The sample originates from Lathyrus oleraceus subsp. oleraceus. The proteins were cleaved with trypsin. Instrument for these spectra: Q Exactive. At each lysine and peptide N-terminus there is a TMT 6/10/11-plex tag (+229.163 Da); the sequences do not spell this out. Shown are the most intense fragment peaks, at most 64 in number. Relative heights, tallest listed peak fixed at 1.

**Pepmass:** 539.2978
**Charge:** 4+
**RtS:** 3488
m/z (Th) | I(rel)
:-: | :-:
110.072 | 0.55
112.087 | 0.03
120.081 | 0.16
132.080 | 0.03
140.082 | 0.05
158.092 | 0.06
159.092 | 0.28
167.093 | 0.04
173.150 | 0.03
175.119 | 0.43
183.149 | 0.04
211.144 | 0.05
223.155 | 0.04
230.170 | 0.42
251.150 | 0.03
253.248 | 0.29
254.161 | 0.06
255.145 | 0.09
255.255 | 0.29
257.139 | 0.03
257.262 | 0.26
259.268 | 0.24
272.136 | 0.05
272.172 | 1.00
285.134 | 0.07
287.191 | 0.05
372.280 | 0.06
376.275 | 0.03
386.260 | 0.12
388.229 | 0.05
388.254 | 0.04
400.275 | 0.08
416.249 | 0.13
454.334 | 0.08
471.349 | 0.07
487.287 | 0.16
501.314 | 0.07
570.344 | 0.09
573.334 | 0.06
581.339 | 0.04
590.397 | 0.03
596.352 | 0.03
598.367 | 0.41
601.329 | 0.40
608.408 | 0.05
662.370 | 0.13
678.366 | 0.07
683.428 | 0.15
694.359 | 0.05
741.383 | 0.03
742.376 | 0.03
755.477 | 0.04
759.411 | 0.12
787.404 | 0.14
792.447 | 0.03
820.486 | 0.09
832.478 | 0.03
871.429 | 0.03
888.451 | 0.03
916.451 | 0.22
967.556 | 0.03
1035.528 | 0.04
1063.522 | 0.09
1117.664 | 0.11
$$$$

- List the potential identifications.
  WANWEFHLKPDPR - almost certain, 99%

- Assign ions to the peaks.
  y1 = 175.12; y2 = 272.17; b1 = 416.25; b2 = 487.29; b3 = 601.33; b4 = 787.40; b5 = 916.45; b6 = 1063.52; y1-17 = 158.09; y2-18 = 254.16; y2-17 = 255.15; a1 = 388.25; a3 = 573.33; a4 = 759.41; a5 = 888.45; a6 = 1035.53; int(HL-28) = 223.16; int(HL) = 251.15; int(FH-28) = 257.14; int(FH) = 285.13; int(LK) = 471.35; int(KPD) = 570.34; int(HLK) = 608.41; int(LKPD) = 683.43; int(FHLK) = 755.48; imm. H = 110.07; imm. R-17 = 112.09; imm. F = 120.08; imm. W = 159.09; cleaved tag = 230.17

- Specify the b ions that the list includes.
  b1, b2, b3, b4, b5 and b6.

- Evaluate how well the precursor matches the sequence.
  Computed m/z 539.2967, giving +2.1 ppm error.

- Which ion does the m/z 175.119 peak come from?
  Identity of m/z 175.119: y1 - the last residue (R), charge 1+.